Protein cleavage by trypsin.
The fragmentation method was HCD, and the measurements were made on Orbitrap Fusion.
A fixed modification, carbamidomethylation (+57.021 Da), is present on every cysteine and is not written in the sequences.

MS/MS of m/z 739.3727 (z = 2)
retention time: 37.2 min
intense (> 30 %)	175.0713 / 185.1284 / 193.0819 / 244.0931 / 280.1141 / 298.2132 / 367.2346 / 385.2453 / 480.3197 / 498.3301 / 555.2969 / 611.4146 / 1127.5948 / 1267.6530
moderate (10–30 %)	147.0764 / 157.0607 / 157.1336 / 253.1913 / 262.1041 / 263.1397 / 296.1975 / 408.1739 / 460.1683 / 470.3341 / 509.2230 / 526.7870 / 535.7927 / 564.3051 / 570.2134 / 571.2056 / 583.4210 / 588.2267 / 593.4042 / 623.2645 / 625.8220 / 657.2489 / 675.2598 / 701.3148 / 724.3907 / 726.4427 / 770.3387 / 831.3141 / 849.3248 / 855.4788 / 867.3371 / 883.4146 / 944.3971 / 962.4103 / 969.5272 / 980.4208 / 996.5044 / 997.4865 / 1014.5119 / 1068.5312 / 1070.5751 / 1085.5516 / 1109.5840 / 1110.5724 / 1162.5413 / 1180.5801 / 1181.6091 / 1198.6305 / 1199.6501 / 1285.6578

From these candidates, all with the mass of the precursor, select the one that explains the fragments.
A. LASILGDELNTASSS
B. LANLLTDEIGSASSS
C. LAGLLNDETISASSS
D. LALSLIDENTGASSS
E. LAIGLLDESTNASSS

It is D, LALSLIDENTGASSS.

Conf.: confident
Peaks accounted for: a2 157.1336 | y2-H2O 175.0713 | b2 185.1284 | y2 193.0819 | internal-EN 244.0931 | y3-H2O 262.1041 | y3 280.1141 | b3 298.2132 | b4-H2O 367.2346 | b4 385.2453 | y5 408.1739 | internal-DENT 460.1683 | a5 470.3341 | b5-H2O 480.3197 | b5 498.3301 | y6 509.2230 | a6 583.4210 | b6-H2O 593.4042 | b6 611.4146 | y7 623.2645 | b7 726.4427 | y9-H2O 849.3248 | b8 855.4788 | y9 867.3371 | y10-H2O 962.4103 | b9 969.5272 | y10 980.4208 | b10 1070.5751 | b11-H2O 1109.5840 | b11-NH3 1110.5724 | b11 1127.5948 | b12-NH3 1181.6091 | b12 1198.6305 | b13-H2O 1267.6530 | b13 1285.6578